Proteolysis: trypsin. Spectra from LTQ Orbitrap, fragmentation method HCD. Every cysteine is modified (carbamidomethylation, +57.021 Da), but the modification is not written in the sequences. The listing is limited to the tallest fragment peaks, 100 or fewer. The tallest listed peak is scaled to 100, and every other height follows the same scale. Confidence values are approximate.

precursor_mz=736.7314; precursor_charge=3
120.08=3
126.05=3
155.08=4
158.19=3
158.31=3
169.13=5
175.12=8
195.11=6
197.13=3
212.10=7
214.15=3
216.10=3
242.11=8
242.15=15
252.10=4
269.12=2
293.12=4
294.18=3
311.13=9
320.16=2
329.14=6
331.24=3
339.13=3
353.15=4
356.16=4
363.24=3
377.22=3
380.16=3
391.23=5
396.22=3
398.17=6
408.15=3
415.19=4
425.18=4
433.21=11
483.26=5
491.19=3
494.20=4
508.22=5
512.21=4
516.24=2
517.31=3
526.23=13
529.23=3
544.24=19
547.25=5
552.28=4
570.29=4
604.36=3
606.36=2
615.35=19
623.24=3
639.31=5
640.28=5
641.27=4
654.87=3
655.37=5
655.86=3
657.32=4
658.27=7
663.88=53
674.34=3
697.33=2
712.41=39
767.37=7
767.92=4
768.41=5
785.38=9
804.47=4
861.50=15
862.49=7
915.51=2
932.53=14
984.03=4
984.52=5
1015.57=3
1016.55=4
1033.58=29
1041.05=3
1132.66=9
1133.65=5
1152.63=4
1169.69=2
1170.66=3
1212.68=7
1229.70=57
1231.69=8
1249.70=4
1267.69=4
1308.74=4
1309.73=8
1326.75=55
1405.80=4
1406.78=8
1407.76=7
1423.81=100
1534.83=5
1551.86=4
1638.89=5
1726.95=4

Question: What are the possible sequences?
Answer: [Dimethyl]-VNPGSSSQPPPVTAGSLSWK[Dimethyl]R [0.90]

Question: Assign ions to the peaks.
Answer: 155.08 = int PG, 169.13 = int PV-CO, 175.12 = y1, 195.11 = int PP, 197.13 = int PV, 212.10 = int NP, 214.15 = a2, 216.10 = int SQ, 242.11 = int PGS, 242.15 = b2, 269.12 = int NPG, 294.18 = int PPV, 329.14 = int PGSS, 331.24 = y2, 356.16 = int NPGS, 391.23 = int PPPV, 396.22 = b4, 483.26 = b5, 544.24 = int PGSSSQ, 552.28 = b6-H2O, 570.29 = b6, 604.36 = y4, 615.35 = y11++, 639.31 = b7-H2O, 654.87 = y12-H2O++, 655.37 = y12-NH3++, 657.32 = b7, 663.88 = y12++, 712.41 = y13++, 767.37 = b8-H2O, 767.92 = y14-NH3++, 785.38 = b8, 804.47 = y6, 861.50 = y7, 915.51 = y8-NH3, 932.53 = y8, 984.03 = y19++, 984.52 = y19++ 13C, 1015.57 = y9-H2O, 1016.55 = y9-NH3, 1033.58 = y9, 1041.05 = y20++, 1212.68 = y11-NH3, 1229.70 = y11, 1308.74 = y12-H2O, 1309.73 = y12-NH3, 1326.75 = y12, 1405.80 = y13-H2O, 1406.78 = y13-NH3, 1423.81 = y13, 1534.83 = y14-NH3, 1551.86 = y14, 1638.89 = y15

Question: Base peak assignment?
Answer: The signal at m/z 1423.81 corresponds to y13, namely the last 13 residues (PPPVTAGSLSWKR), charge 1+.